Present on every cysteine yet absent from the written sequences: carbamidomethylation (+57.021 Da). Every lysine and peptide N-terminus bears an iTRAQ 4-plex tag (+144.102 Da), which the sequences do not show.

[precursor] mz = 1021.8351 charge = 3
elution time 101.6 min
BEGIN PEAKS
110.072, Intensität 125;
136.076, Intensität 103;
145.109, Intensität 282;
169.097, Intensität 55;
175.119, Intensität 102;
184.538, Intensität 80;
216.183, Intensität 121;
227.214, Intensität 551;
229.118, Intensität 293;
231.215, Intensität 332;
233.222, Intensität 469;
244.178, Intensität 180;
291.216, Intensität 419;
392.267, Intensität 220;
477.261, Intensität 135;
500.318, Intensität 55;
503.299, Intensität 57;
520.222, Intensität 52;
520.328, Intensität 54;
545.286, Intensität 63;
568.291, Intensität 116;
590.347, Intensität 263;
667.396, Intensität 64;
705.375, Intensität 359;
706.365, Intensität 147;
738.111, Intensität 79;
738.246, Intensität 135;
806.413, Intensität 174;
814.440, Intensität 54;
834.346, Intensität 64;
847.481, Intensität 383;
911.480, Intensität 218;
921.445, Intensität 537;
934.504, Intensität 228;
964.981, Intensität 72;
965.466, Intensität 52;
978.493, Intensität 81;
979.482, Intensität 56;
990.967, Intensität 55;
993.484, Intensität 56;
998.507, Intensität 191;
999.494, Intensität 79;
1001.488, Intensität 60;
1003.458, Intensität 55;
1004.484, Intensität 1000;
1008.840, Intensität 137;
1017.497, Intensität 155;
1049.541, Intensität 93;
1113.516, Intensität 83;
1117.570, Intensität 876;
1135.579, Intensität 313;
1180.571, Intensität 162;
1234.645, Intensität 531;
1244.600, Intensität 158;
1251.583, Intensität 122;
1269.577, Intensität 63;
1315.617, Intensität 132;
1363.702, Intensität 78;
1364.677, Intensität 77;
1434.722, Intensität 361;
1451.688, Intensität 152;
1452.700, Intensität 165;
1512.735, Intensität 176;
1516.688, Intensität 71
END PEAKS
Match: QFGIDTDTIVEAIGGSAMDSPM(+15.99)FQTK
Assignment confidence: 99%
Next best: -
Calculated monoisotopic mass: 3062.4820 Da; Precursor mass error: +0.5 ppm; Matched intensity: 63%; Cleavages seen: 20 of 25; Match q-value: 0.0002
Labelled peaks: 145.109 whole tag | 229.118 internal-ID | 291.216 y1 | 392.267 y2 | 477.261 b3 | 503.299 y3-NH3 | 520.222 internal-PM(+15.99)FQ | 520.328 y3 | 590.347 b4 | 667.396 y4 | 705.375 b5 | 806.413 b6 | 814.440 y5 | 847.481 y6-CH4SO | 911.480 y6 | 921.445 b7 | 964.981 y17^2 | 998.507 y7 | 1004.484 b8-H2O | 1049.541 y8-CH4SO | 1113.516 y8 | 1117.570 b9-H2O | 1135.579 b9 | 1234.645 b10 | 1244.600 y9 | 1315.617 y10 | 1363.702 b11 | 1434.722 b12 | 1452.700 y13-CH4SO | 1516.688 y13

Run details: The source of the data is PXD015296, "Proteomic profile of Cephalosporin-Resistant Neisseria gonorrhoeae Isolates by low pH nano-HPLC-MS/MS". Sample source (organism): Neisseria gonorrhoeae. Recorded for this sample: material: cells; medium: GC agar; time: 20 h growth; extract: whole-cell lysate, tryptic peptides; itraq channels: reference strain ATCC 49226 (114) and three cephalosporin-resistant clinical isolates (115, 116, 117). The protease here was trypsin. Note that the instrument was Q Exactive.